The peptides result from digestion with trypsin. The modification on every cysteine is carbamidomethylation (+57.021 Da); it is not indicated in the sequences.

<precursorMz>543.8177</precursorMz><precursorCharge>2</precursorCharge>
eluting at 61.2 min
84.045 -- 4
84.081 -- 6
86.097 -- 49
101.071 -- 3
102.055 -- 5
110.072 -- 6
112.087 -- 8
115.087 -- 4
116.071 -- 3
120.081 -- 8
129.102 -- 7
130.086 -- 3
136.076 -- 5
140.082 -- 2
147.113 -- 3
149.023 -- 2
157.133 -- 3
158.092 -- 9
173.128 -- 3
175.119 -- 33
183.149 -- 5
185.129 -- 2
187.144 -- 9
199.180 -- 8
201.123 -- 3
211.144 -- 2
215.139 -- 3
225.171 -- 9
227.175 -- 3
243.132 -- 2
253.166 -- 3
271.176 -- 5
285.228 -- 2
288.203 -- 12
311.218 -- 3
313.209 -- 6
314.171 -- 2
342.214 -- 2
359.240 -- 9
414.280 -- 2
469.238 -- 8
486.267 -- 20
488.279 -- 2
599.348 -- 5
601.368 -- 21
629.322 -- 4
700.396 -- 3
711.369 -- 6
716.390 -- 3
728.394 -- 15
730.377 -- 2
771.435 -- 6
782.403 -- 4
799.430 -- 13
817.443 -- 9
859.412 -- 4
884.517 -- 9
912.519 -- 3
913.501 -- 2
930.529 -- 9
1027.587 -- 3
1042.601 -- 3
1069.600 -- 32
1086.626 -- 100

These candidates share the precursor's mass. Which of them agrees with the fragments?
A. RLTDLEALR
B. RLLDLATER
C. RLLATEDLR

Choose A, RLTDLEALR. The matched b and y ions number 13 for A, 4 for B and 6 for C.

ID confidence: 99%
Fragment assignments: 84.05 is imm E-H2O, 86.10 is imm L/I, 102.06 is imm E, 112.09 is imm R-NH3, 157.13 is int(AL-CO), 158.09 is y1-NH3, 175.12 is y1, 185.13 is int(AL), 187.14 is int(LT-CO), 215.14 is int(LT), 243.13 is int(LE), 253.17 is b2-NH3, 271.18 is y2-NH3, 288.20 is y2, 314.17 is int(LEA), 342.21 is y3-NH3, 359.24 is y3, 469.24 is b4-NH3, 486.27 is b4, 488.28 is y4, 599.35 is b5, 601.37 is y5, 700.40 is a6, 711.37 is b6-NH3, 716.39 is y6, 728.39 is b6, 771.44 is a7, 782.40 is b7-NH3, 799.43 is b7, 817.44 is y7, 884.52 is a8, 912.52 is b8, 913.50 is y8-NH3, 930.53 is y8, 1086.63 is parent